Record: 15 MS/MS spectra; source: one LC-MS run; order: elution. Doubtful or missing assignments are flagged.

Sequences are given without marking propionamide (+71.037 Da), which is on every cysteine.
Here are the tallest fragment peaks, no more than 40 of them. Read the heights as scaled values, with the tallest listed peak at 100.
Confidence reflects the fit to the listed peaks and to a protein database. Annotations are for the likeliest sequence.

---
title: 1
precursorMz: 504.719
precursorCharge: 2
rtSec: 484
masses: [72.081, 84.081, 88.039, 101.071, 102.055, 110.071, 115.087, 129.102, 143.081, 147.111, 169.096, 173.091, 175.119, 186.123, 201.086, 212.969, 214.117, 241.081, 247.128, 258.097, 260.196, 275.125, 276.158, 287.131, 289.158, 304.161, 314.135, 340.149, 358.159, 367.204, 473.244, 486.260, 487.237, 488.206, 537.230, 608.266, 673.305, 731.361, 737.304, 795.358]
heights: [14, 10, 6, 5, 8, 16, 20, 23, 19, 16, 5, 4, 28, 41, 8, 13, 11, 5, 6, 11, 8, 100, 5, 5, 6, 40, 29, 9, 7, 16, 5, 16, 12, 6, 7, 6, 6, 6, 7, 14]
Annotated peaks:
| m/z | ion |
|---|---|
| 84.081 | imm(K-NH3) |
| 102.055 | imm(E) |
| 115.087 | a2 |
| 129.102 | y1-H2O |
| 143.081 | b2 |
| 147.111 | y1 |
| 276.158 | y2 |
| 537.230 | y4 |
| 608.266 | y5 |
| 737.304 | y6 |
Sequence: AAEEANM(+15.99)EK (prob. 0.90)

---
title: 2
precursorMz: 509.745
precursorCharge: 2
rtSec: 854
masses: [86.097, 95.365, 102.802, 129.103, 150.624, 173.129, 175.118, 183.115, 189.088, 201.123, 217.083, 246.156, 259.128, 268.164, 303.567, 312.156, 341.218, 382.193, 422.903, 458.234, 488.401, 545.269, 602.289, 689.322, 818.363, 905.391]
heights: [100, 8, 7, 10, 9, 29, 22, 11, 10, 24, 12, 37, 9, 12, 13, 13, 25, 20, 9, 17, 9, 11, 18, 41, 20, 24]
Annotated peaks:
| m/z | ion |
|---|---|
| 86.097 | imm(L/I) |
| 173.129 | a2 |
| 175.118 | y1 |
| 183.115 | b2-H2O |
| 189.088 | internal-SE-CO |
| 201.123 | b2 |
| 217.083 | internal-SE |
| 246.156 | y2 |
| 312.156 | b3-H2O |
| 458.234 | y4 |
| 545.269 | y5 |
| 602.289 | y6 |
| 689.322 | y7 |
| 818.363 | y8 |
| 905.391 | y9 |
Sequence: ISESGSPDAR (prob. 0.99)

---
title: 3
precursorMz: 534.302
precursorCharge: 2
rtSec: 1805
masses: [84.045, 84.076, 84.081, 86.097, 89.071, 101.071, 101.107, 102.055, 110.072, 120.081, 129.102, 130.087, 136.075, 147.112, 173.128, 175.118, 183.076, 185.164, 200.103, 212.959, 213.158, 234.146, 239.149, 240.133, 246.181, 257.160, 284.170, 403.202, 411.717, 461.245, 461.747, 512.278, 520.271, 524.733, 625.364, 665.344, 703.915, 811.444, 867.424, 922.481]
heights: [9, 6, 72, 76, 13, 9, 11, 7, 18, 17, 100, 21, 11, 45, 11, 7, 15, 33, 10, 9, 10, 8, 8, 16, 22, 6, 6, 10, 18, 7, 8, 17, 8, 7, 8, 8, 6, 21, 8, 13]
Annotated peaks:
| m/z | ion |
|---|---|
| 84.045 | imm(E-H2O) |
| 84.081 | imm(K-NH3) |
| 86.097 | imm(L/I) |
| 101.071 | imm(Q) |
| 101.107 | a1 |
| 102.055 | imm(E) |
| 110.072 | imm(H) |
| 129.102 | y1-H2O |
| 130.087 | y1-NH3 |
| 147.112 | y1 |
| 239.149 | b2-H2O |
| 240.133 | b2-NH3 |
| 246.181 | y2 |
| 257.160 | b2 |
| 403.202 | b6-NH3(2+) |
| 411.717 | b6(2+) |
| 461.245 | b7(2+) |
| 461.747 | y7-NH3(2+) |
| 512.278 | y4 |
| 625.364 | y5 |
| 811.444 | y6 |
| 922.481 | y7-NH3 |
Sequence: KQWLHEVK (prob. 0.99)

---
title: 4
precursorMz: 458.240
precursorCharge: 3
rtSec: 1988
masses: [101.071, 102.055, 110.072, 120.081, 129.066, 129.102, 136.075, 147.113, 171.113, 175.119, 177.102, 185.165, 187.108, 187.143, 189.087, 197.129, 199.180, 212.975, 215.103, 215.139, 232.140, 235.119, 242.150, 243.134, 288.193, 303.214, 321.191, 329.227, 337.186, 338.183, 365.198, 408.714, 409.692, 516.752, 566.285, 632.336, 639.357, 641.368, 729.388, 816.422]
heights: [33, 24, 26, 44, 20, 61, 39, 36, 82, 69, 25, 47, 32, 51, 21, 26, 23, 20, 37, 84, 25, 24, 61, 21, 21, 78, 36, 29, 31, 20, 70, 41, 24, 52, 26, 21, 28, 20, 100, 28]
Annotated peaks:
| m/z | ion |
|---|---|
| 101.071 | a2 |
| 129.066 | b2 |
| 175.119 | y1 |
| 242.150 | b3 |
| 303.214 | y2 |
| 365.198 | y6(2+) |
| 408.714 | y7(2+) |
| 516.752 | y9(2+) |
| 566.285 | y10(2+) |
| 632.336 | y5 |
| 729.388 | y6 |
| 816.422 | y7 |
Sequence: GAIVDTSPDVDKR (prob. 0.99)

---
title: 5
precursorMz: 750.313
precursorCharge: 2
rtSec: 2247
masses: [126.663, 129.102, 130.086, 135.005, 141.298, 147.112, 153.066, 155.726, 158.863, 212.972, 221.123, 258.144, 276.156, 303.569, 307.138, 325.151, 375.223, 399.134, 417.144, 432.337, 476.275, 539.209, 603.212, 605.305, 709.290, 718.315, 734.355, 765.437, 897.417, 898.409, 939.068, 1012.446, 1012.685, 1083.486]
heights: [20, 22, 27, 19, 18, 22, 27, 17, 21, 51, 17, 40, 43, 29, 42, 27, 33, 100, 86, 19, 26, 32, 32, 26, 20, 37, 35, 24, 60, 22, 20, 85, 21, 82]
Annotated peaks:
| m/z | ion |
|---|---|
| 129.102 | y1-H2O |
| 130.086 | y1-NH3 |
| 147.112 | y1 |
| 258.144 | y2-H2O |
| 276.156 | y2 |
| 375.223 | y3 |
| 399.134 | b4-H2O |
| 417.144 | b4 |
| 476.275 | y4 |
| 539.209 | b6-CH4SO |
| 603.212 | b6 |
| 605.305 | y5 |
| 718.315 | p-CH4SO(2+) |
| 734.355 | y6 |
| 897.417 | y7 |
| 1012.446 | y8 |
| 1083.486 | y9 |
Sequence: (-17.03)-QASM(+15.99)ADYEETVEK (prob. 0.99)

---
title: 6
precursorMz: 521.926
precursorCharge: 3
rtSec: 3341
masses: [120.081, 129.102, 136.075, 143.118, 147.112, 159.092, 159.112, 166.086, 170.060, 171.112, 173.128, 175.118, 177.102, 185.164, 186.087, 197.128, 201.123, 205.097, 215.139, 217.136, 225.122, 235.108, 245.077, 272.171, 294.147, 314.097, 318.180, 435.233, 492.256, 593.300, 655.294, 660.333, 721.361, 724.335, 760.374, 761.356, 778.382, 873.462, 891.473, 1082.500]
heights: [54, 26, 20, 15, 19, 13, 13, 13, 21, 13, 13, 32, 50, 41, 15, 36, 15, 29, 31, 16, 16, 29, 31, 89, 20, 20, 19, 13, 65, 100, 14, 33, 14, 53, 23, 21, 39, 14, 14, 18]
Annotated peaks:
| m/z | ion |
|---|---|
| 136.075 | imm(Y) |
| 175.118 | y1 |
| 215.139 | a2 |
| 225.122 | b2-H2O |
| 435.233 | y3 |
| 492.256 | y4 |
| 593.300 | y5 |
| 655.294 | b6-H2O |
| 721.361 | y6 |
| 760.374 | y7-H2O |
| 761.356 | y7-NH3 |
| 778.382 | y7 |
| 873.462 | y8-H2O |
| 891.473 | y8 |
Sequence: EIDESVLGQTGPYR (prob. 0.99)

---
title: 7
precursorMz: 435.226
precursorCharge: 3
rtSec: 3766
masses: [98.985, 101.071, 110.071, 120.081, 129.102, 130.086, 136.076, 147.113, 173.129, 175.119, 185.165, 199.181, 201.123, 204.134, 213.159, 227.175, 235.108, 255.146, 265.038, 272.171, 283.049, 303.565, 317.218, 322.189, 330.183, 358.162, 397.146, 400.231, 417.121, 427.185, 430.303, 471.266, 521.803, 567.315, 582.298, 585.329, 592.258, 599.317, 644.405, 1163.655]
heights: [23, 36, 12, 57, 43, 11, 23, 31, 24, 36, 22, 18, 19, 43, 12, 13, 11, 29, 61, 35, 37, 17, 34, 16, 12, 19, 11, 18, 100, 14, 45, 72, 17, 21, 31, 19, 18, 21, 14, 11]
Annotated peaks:
| m/z | ion |
|---|---|
| 101.071 | imm(Q) |
| 120.081 | imm(F) |
| 175.119 | y1 |
| 235.108 | b2 |
| 255.146 | y2-NH3 |
| 272.171 | y2 |
| 330.183 | b3-H2O |
| 358.162 | internal-IED |
| 400.231 | y3 |
| 471.266 | y4 |
| 582.298 | y5-NH3 |
| 592.258 | b5 |
| 599.317 | y5 |
Sequence: FSIEDLQAQPR (prob. 0.99)

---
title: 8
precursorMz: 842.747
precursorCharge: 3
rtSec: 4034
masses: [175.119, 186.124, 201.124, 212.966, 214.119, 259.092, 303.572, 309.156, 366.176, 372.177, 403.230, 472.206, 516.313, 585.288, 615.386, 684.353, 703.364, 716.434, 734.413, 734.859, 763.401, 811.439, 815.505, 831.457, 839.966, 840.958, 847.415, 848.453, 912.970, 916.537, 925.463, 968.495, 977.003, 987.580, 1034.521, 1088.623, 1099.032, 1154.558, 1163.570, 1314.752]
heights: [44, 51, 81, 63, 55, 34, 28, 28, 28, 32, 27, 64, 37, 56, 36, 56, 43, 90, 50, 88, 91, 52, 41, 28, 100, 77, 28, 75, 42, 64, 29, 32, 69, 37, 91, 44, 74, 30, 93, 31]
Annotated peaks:
| m/z | ion |
|---|---|
| 175.119 | y1 |
| 201.124 | b2 |
| 372.177 | internal-LEE |
| 684.353 | b12(2+) |
| 763.401 | y12(2+) |
| 848.453 | y14(2+) |
| 912.970 | y15(2+) |
| 968.495 | y16-NH3(2+) |
| 977.003 | y16(2+) |
| 1034.521 | y17(2+) |
| 1099.032 | y18(2+) |
| 1154.558 | y19-H2O(2+) |
| 1163.570 | y19(2+) |
Sequence: SLEEDQEAVRPLEEENQELLR (prob. 0.90)

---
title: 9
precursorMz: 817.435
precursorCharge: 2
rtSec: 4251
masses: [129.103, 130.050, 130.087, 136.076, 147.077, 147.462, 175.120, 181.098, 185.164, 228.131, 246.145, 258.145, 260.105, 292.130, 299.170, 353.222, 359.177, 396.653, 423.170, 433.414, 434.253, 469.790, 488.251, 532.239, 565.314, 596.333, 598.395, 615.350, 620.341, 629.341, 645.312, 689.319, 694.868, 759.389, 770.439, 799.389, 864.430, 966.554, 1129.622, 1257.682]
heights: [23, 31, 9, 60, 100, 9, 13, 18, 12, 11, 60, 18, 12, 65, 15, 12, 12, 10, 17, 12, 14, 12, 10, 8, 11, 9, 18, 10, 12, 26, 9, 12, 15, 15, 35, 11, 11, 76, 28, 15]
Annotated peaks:
| m/z | ion |
|---|---|
| 130.050 | y1-NH3 |
| 136.076 | imm(Y) |
| 147.077 | y1 |
| 246.145 | y2 |
| 258.145 | b3 |
| 260.105 | internal-QM |
| 292.130 | internal-YQ |
| 353.222 | b4-H2O |
| 359.177 | y3-H2O |
| 423.170 | internal-YQM |
| 434.253 | b9(2+) |
| 488.251 | internal-PVYQ |
| 565.314 | b11(2+) |
| 598.395 | b6 |
| 620.341 | b12-H2O(2+) |
| 629.341 | b12(2+) |
| 694.868 | b13(2+) |
| 770.439 | b8 |
| 864.430 | y7 |
| 966.554 | b10 |
| 1129.622 | b11 |
| 1257.682 | b12 |
Sequence: IGSLKVGDPVYQMVQ (prob. 0.99)

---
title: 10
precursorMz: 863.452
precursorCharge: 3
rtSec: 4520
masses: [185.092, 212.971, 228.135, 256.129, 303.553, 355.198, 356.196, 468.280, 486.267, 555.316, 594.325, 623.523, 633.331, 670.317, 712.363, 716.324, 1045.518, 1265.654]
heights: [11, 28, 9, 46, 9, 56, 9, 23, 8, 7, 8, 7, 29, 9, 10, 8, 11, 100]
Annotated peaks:
| m/z | ion |
|---|---|
| 185.092 | b2 |
| 228.135 | a3 |
| 256.129 | b3 |
| 355.198 | b4 |
| 468.280 | b5 |
| 555.316 | b6 |
| 594.325 | b7-H2O |
| 633.331 | y15(2+) |
| 712.363 | y8-H2O |
| 1265.654 | y15 |
Sequence: (+42.01)-AAAVLSGPSAGSAAAVPGGPGGLSAVGSGPR (prob. 0.60)

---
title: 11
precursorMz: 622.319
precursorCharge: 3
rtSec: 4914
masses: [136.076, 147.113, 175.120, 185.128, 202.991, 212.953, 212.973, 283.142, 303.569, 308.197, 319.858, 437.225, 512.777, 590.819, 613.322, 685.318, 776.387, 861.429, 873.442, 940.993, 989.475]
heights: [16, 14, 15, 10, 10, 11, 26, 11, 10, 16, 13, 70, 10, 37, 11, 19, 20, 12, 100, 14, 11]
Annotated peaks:
| m/z | ion |
|---|---|
| 136.076 | imm(Y) |
| 175.120 | y1 |
| 283.142 | internal-PGQ |
| 308.197 | internal-PPI |
| 437.225 | y8(2+) |
| 590.819 | y11(2+) |
| 685.318 | b6 |
| 776.387 | y7 |
| 873.442 | y8 |
Sequence: SSFSIYPPIPGQESSLR (prob. 0.90)

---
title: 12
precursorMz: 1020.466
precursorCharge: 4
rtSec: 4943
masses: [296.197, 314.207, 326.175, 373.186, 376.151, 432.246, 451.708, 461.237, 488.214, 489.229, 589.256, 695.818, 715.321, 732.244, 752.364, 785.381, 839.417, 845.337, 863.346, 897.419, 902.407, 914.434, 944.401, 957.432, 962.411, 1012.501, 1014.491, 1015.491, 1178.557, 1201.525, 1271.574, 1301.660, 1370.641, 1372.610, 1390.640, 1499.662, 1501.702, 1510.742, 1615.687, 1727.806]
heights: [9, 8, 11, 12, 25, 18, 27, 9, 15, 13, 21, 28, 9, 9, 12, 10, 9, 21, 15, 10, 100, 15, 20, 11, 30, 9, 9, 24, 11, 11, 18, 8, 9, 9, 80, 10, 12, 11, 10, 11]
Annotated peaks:
| m/z | ion |
|---|---|
| 373.186 | internal-PFQ |
| 376.151 | internal-PDY |
| 432.246 | y4 |
| 451.708 | y8(2+) |
| 488.214 | internal-PFQD |
| 695.818 | y12(2+) |
| 732.244 | b7-H2O |
| 752.364 | y13(2+) |
| 845.337 | b8-H2O |
| 863.346 | b8 |
| 902.407 | y8 |
| 944.401 | b9-H2O |
| 962.411 | b9 |
| 1015.491 | y9 |
| 1178.557 | y10 |
| 1372.610 | y12-H2O |
| 1390.640 | y12 |
| 1501.702 | y26-H2O(2+) |
Sequence: SESGEEMLVPFQDTPVEVEQNTELPDYLPEDESPTK (prob. 0.60)

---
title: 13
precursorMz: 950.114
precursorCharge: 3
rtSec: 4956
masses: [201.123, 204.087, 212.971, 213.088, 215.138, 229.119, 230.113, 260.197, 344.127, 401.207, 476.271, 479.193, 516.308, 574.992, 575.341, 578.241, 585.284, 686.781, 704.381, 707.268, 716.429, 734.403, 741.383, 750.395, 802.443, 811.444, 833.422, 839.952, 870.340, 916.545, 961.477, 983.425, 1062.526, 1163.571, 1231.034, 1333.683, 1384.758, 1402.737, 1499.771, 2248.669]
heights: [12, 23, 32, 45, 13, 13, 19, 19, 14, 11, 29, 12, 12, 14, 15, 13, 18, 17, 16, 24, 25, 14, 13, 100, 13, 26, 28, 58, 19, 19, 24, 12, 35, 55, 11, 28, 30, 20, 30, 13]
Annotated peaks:
| m/z | ion |
|---|---|
| 201.123 | b2 |
| 260.197 | y2 |
| 344.127 | internal-PDM |
| 476.271 | y4 |
| 575.341 | y5 |
| 704.381 | y6 |
| 707.268 | internal-PDMYAE |
| 833.422 | y7 |
| 961.477 | y8 |
| 1062.526 | y9 |
| 1163.571 | y10 |
| 1333.683 | y12 |
Sequence: SIPDMYAEYLM(+15.99)ANGLTTQEEVSEIK (prob. 0.50); SIPDM(+15.99)YAEYLMANGLTTQEEVSEIK (prob. 0.40)

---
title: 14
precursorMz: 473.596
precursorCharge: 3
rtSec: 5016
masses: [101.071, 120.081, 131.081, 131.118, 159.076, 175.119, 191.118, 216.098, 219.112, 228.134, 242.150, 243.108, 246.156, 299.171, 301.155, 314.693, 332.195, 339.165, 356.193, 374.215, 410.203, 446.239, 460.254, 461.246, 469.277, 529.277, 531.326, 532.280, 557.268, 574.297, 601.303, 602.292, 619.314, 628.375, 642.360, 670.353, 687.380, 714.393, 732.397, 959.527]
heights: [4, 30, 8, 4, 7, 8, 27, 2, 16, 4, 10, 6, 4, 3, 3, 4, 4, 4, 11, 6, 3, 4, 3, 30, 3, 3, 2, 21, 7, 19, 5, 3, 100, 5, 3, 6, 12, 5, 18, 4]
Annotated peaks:
| m/z | ion |
|---|---|
| 101.071 | imm(Q) |
| 120.081 | imm(F) |
| 131.081 | internal-SA-CO |
| 159.076 | internal-SA |
| 175.119 | y1 |
| 191.118 | a2 |
| 216.098 | internal-SQ |
| 219.112 | b2 |
| 228.134 | internal-NL |
| 242.150 | internal-LQ |
| 243.108 | internal-QN |
| 246.156 | y2 |
| 301.155 | y6-H2O(2+) |
| 332.195 | b3 |
| 356.193 | internal-LQN |
| 374.215 | y3 |
| 460.254 | b4 |
| 461.246 | y4 |
| 469.277 | internal-LQNL |
| 532.280 | y5 |
| 557.268 | b5-NH3 |
| 574.297 | b5 |
| 601.303 | y6-H2O |
| 602.292 | y6-NH3 |
| 619.314 | y6 |
| 670.353 | b6-NH3 |
| 687.380 | b6 |
| 714.393 | y7-H2O |
| 732.397 | y7 |
| 959.527 | y9 |
Sequence: AFLQNLLSASQAR (prob. 0.99)

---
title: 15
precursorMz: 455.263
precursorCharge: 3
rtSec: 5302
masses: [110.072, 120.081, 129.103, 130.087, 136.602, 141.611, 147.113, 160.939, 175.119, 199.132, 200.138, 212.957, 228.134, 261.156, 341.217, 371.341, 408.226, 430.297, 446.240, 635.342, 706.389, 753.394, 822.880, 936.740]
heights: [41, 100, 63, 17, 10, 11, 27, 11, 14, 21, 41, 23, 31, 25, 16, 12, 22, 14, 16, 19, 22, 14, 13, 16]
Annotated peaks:
| m/z | ion |
|---|---|
| 120.081 | imm(F) |
| 129.103 | y1-H2O |
| 130.087 | y1-NH3 |
| 147.113 | y1 |
| 200.138 | a2 |
| 228.134 | b2 |
| 261.156 | y2 |
| 341.217 | b3 |
| 408.226 | y3 |
| 446.240 | internal-NLAF |
| 706.389 | y6 |
Sequence: LNLAFVANLFNK (prob. 0.99)

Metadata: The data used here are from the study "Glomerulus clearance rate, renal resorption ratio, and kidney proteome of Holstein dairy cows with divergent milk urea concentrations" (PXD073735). The sample material stems from Bos taurus. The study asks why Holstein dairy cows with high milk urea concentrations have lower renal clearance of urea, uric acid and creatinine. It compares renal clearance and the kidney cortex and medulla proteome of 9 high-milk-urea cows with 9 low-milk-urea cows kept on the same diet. The sample: strain: German Holstein; material: kidney cortex and medulla; medium: total mixed ration, 15% crude protein. Peptides were generated by digestion with trypsin. MS instrument: Q Exactive HF.